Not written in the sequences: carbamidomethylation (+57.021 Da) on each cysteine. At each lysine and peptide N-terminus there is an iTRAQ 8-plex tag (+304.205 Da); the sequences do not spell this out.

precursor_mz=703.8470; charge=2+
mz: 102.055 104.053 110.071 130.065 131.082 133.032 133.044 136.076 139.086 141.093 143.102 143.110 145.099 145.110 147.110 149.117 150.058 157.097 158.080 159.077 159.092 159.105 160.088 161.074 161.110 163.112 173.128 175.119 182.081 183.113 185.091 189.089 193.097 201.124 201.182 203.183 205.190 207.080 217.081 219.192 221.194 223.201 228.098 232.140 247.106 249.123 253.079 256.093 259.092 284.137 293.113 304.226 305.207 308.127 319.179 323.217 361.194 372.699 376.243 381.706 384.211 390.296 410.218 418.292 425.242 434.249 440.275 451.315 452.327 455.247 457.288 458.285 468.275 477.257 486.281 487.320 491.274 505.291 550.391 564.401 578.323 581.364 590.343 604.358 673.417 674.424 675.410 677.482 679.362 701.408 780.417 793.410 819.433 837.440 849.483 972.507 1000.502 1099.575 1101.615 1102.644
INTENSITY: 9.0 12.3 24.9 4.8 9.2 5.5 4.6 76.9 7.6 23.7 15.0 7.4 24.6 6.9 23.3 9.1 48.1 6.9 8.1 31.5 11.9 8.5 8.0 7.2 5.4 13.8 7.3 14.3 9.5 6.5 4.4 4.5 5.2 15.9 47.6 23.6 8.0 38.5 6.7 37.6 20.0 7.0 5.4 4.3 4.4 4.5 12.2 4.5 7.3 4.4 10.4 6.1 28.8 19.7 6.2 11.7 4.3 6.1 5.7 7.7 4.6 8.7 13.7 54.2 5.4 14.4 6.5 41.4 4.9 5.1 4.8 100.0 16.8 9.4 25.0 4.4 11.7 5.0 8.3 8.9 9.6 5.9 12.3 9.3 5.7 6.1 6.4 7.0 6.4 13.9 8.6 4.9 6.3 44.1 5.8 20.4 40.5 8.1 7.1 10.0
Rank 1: ICTTGYVTGM
Probability correct: 99%
Modifications: only the fixed ones; Molecular formula: C53[13C]7H99N14[15N]O19S2; Theoretical neutral mass: 1405.6888 Da; Precursor error: -6.7 ppm; Matched intensity: 29%; Backbone bonds with an ion: 9 of 9; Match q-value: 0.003; Source protein: Uncharacterized protein (C7M84_007383, A0A3R7QPS5); Taxon: Penaeus vannamei
Labelled peaks: {"Imm-M": 104.053, "Imm-C(cam)": 133.044, "Imm-Y": 136.076, "y1": 150.058, "y2": 207.080, "y3": 308.127, "a1": 390.296, "b1": 418.292, "b2": 578.323, "b3": 679.362, "b4": 780.417, "b5-H2O": 819.433, "b5": 837.440, "a6": 972.507, "b6": 1000.502, "b7": 1099.575}

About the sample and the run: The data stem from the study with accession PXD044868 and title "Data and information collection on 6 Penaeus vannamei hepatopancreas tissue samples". The sample was obtained from Penaeus vannamei. Experimental condition: material: hepatopancreas; treatment: white spot syndrome virus infection; time: 12 h post infection. Protein digestion was performed with trypsin. Measured on Q Exactive HF.